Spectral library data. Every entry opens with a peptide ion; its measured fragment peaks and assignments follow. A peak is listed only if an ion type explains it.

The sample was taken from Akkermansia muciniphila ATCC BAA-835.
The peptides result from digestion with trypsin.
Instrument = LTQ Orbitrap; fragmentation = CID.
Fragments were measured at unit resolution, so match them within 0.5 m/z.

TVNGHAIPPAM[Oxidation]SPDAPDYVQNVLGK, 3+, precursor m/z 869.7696
553.33	5	b11++
566.86	10	y10++
596.61	6	b12++
675.30	4	b7-H2O
693.26	65	b7
694.29	10	b7 iso1
708.29	13	y13++
729.20	6	b15-H2O++
738.40	47	b15++
751.96	10	y14++
825.45	3	y15++
902.30	3	y8-H2O
909.36	3	y17++
925.87	8	b18++
948.83	13	y18-H2O++
957.80	100	y18++
975.41	6	b19++
1039.33	5	b20++
1096.45	3	b21++
1105.23	7	b11
1132.55	27	y10
1133.60	6	y10 iso1
1146.16	22	b22++
1192.25	11	b12
1193.33	4	b12 iso1
1202.74	28	b23++
1415.50	6	y13
1475.46	3	b15
ID confidence: high